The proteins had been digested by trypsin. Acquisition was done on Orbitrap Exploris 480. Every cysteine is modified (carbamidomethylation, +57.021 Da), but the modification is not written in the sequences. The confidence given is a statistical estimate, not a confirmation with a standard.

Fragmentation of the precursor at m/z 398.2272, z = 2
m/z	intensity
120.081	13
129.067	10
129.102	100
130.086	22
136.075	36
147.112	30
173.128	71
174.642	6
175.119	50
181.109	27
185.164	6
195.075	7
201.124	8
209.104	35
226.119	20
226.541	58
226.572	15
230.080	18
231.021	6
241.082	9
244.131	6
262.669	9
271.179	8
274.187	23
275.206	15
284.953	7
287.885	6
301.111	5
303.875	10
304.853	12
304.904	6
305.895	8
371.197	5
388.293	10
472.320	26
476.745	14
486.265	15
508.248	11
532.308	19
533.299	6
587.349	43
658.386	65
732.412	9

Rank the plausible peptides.
#1 HADALLR (highly likely)

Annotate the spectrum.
[(175.12, "y_1"), (472.32, "y_4"), (587.35, "y_5"), (658.39, "y_6"), (209.10, "b_2"), (508.25, "b_5"), (271.18, "y_2-NH3"), (181.11, "a_2")]

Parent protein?
Cullin-1 (DAEQUDRAFT_732041, A0A165LWU2, Daedalea quercina), residues 418 to 424 (not unique: other genes encoding it, 3).

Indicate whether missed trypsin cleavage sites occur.
No missed sites.